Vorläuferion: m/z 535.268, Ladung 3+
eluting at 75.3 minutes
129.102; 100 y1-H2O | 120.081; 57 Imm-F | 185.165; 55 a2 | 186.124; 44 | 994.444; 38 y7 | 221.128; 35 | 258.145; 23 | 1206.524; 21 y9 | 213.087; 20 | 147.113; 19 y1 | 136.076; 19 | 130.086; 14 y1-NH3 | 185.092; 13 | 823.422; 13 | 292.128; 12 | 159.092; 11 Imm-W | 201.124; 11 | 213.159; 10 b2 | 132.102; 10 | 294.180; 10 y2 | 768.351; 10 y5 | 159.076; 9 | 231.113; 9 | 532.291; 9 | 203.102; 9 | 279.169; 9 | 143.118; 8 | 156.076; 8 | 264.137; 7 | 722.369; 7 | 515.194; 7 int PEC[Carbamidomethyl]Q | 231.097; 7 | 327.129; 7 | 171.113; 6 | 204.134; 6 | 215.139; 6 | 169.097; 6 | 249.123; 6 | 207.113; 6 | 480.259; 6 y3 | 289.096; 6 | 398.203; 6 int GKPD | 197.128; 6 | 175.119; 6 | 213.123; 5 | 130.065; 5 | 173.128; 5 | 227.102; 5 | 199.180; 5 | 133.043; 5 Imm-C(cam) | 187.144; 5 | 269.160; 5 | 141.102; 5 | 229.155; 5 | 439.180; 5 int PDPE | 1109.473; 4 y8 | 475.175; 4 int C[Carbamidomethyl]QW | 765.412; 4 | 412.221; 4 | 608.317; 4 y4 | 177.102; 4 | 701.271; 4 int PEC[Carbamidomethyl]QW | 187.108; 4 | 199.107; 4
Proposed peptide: VIGKPDPEC[Carbamidomethyl]QWFK (confident, 99%)
PTMs: carbamidomethylation on C9; Theoretical neutral mass: 1602.7864 Da; Bonds covered: 9 of 12; Organism: Danio rerio

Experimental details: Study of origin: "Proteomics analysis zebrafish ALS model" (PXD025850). The sample derives from Danio rerio. Larvae lysed, TCA/acetone precipitation, urea, DTT reduction, iodoacetamide alkylation, trypsin digestion, C18 ZipTip cleanup; Easy-nLC II nanoLC on C18 column coupled to Q Exactive, data-dependent top17, 140 min gradient. The sample: material: whole larvae; time: 6 days post fertilization. Enzyme used for proteolysis: trypsin. Instrument used: Q Exactive.